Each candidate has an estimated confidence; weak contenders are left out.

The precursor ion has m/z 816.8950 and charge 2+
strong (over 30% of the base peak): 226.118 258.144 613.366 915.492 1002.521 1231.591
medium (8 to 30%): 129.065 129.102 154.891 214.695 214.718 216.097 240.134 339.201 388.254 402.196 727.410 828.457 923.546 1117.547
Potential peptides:
1. VSNTNDSSTNPQIQK (confidence 99%)
Modified residues: none; Formula: C65H109N21O28; Error: +0.2 ppm; Bonds covered: 8 of 14; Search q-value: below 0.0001; From protein: SH2 domain-containing protein (DPMN_110729, A0A9D4QNB0); Protein positions: 303-317; Observed mass: 1631.775 Da
Assignments: 613.366: y5; 226.118: PQ internal; 258.144: y2-NH3; 915.492: y8; 1231.591: y11; 1002.521: y9; 388.254: y3; 1117.547: y10; 129.102: y1-H2O; 216.097: NT internal; 339.201: PQI internal; 727.410: y6; 828.457: y7; 402.196: b4

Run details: Species of origin: Dreissena polymorpha. The digesting enzyme was trypsin. For these measurements the instrument was Q Exactive.